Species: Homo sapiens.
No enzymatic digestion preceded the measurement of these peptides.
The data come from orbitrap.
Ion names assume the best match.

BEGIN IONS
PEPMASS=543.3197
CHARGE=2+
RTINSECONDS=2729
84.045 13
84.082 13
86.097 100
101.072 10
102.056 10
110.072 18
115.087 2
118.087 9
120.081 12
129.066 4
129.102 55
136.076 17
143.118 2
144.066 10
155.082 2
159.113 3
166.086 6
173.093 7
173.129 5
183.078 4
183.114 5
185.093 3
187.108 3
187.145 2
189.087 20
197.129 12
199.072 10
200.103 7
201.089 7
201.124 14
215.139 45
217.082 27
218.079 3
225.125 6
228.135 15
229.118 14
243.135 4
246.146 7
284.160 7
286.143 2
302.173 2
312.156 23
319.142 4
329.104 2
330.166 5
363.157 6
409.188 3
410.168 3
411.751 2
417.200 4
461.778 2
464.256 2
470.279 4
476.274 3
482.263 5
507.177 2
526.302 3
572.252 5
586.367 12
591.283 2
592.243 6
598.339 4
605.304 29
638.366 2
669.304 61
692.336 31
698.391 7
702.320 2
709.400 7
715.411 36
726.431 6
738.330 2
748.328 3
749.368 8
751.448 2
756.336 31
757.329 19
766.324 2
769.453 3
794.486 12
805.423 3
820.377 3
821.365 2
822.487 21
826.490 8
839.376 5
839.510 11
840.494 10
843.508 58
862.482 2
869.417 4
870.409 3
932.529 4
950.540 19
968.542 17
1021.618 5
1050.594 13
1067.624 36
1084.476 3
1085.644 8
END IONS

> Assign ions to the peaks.
imm(E-18): 84.05
imm(K-17): 84.08
imm(L/I): 86.10
imm(Q): 101.07
a1: 102.06
y1: 118.09
a2: 215.14
b2-18: 225.13
y2-18: 228.14
y2-17: 229.12
b2: 243.14
y2: 246.15
b7-18^2+: 411.75
b8-17^2+: 476.27
b4-18: 482.26
y5: 586.37
b5-18: 638.37
y6-17: 698.39
y6: 715.41
b6-18: 751.45
b6: 769.45
b7-18: 822.49
y7-17: 826.49
b7: 840.49
y7: 843.51
b8-18: 950.54

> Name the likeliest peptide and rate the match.
ELKERLAQV
Confidence: 99%

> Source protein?
Tubulin polyglutamylase TTLL7 (TTLL7, Q6ZT98), residues 429 to 437.

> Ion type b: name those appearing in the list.
b2, b6 and b7.